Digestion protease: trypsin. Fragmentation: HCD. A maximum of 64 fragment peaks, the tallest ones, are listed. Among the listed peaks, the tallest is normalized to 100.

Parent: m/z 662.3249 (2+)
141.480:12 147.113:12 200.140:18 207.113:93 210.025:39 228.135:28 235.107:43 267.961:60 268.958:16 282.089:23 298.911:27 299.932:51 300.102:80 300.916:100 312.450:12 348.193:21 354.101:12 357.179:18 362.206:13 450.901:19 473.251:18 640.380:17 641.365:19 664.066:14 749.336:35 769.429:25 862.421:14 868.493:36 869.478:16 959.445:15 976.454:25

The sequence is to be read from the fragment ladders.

Converting the precursor at m/z 662.3249 (2+) to neutral mass gives 1322.635 Da.

y ladder (C-terminus first), start = water + proton (19.018):
y1 147.113: +128.095 = K
y3 362.206: +215.093 = possibly N + T, or Q + S
y ion 749.336: +387.130 = a gap of unknown composition
y ion 862.421: +113.085 = L/I
y ion 976.454: +114.033 = N
Going from the last y ion to the whole peptide (MH+): 347.19 = a gap of unknown composition

The b-ion series, read from the N-terminus, with a start of 1.007 (one proton):
b2 235.107: +234.100 = possibly A + Y, or F + S, or H + P
b3 348.193: +113.086 = L/I

That gives [gap 234.100]LNL[gap 387.130][gap 215.093]K; these steps do not settle the rest. Leu and Ile weigh the same, so both are written L.

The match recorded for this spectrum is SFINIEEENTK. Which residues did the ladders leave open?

234.100 Da is SF, whose residues add up to 234.100.
387.130 Da is EEE, whose residues add up to 387.128.
215.093 Da is NT, whose residues add up to 215.091.
Its calculated mass is 1322.635 Da, and the precursor gives 1322.635.

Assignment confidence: 99%
Peak labels: [(147.113, "y(1) +K"), (362.206, "y(3) +NT"), (749.336, "y(6) +EEE"), (862.421, "y(7) +I"), (976.454, "y(8) +N"), (235.107, "b(2) +SF"), (348.193, "b(3) +I"), (959.445, "y(8)-17"), (207.113, "a(2)"), (357.179, "NIE internal")]